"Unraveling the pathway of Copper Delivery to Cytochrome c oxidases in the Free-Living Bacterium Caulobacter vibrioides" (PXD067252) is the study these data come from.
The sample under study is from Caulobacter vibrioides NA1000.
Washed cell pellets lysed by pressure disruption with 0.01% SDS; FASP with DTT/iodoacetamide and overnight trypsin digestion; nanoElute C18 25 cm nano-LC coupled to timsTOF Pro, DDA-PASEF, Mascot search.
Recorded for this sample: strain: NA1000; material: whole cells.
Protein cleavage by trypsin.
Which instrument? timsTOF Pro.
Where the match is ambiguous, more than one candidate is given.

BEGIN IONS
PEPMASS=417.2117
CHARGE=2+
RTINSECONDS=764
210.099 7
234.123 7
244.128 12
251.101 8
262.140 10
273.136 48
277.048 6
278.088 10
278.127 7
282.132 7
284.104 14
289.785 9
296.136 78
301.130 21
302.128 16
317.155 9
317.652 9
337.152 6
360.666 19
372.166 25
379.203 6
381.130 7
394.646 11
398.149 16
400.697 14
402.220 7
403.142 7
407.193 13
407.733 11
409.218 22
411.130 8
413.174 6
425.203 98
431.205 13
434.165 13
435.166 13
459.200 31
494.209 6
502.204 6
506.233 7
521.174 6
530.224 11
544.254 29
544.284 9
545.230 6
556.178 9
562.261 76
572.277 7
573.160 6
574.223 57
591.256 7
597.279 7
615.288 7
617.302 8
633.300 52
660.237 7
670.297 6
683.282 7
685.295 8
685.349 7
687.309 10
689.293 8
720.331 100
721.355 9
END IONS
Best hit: LSAHYDK (99%)
Formula: C37H56N10O12; Monoisotopic mass: 832.4079 Da; Precursor error: +1.1 ppm; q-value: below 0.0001; Source protein: Peptidyl-dipeptidase DCP (CCNA_03816, A0A0H3CG38); Location: 125-131; Organism: Caulobacter vibrioides; Precursor neutral mass: 832.409 Da; Order taken from the database: none
Interpreted peaks: 262.140 [y2] | 425.203 [y3] | 562.261 [y4] | 633.300 [y5] | 317.155 [y5++] | 720.331 [y6] | 360.666 [y6++] | 409.218 [b4] | 572.277 [b5] | 687.309 [b6] | 244.128 [y2-H2O] | 407.193 [y3-H2O] | 544.254 [y4-H2O] | 545.230 [y4-NH3] | 615.288 [y5-H2O] | 544.284 [a5] | 273.136 [internal HY-CO] | 278.127 [internal SAH-H2O] | 296.136 [internal SAH] | 301.130 [internal HY] | 372.166 [internal AHY] | 459.200 [internal SAHY]